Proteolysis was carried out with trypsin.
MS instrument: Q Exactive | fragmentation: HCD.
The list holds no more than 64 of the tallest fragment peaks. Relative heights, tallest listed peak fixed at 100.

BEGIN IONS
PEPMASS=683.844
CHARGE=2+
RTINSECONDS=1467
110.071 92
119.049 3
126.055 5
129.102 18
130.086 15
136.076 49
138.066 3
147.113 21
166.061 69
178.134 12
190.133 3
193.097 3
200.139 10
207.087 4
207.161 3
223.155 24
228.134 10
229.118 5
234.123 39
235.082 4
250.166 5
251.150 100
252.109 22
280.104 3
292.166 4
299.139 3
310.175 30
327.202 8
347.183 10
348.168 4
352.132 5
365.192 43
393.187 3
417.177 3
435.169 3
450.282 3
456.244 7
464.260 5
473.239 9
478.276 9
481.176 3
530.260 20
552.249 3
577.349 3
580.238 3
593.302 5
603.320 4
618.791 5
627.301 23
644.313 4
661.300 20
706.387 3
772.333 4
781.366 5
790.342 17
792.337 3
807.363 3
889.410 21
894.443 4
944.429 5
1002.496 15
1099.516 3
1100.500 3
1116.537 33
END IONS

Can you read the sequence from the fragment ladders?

The neutral mass is 1365.673 Da for the 2+ precursor at m/z 683.844.

In the y series, reading runs from the C-terminus and begins at water plus a proton (19.018):
y1 147.113: +128.095 = K
y2 310.175: +163.062 = Y
y3 473.239: +163.064 = Y
y4 530.260: +57.021 = G
y5 661.300: +131.040 = M
y6 790.342: +129.042 = E
y7 889.410: +99.068 = V
y8 1002.496: +113.086 = L/I
y9 1116.537: +114.041 = N
MH+ minus the last y ion: 250.14 = possibly H + L/I

Here is the b series, read from the N-terminus and starting from a proton (1.007):
b2 251.150: +250.143 = possibly H + L/I
b3 365.192: +114.042 = N
b4 478.276: +113.084 = L/I
b5 577.349: +99.073 = V
b6 706.387: +129.038 = E
b8 894.443: +188.056 = possibly G + M
What is left from the last b ion to MH+ less water: 454.23 = a gap of unknown composition

Sequence with mass gaps: <gap 250.143>NLVEMGYYK. I and L are not distinguished.

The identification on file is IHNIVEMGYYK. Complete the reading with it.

250.143 = IH (calculated 250.143)
Whole peptide: calculated 1365.675 Da, measured 1365.673.

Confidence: secure, 99%
Peak assignments: 147.113 y1 | 310.175 y2 | 473.239 y3 | 530.260 y4 | 661.300 y5 | 790.342 y6 | 889.410 y7 | 1002.496 y8 | 1116.537 y9 | 627.301 y10^2 | 251.150 b2 | 365.192 b3 | 478.276 b4 | 577.349 b5 | 706.387 b6 | 894.443 b8 | 129.102 y1-H2O | 130.086 y1-NH3 | 292.166 y2-H2O | 772.333 y6-H2O | 1099.516 y9-NH3 | 618.791 y10-NH3^2 | 347.183 b3-H2O | 348.168 b3-NH3 | 223.155 a2 | 450.282 a4 | 200.139 internal NI-CO | 228.134 internal NI | 229.118 internal VE | 252.109 internal HN | 327.202 internal NIV | 352.132 internal MGY | 417.177 internal VEMG | 456.244 internal NIVE | 464.260 internal HNIV | 481.176 internal EMGY | 110.071 imm(H) | 136.076 imm(Y)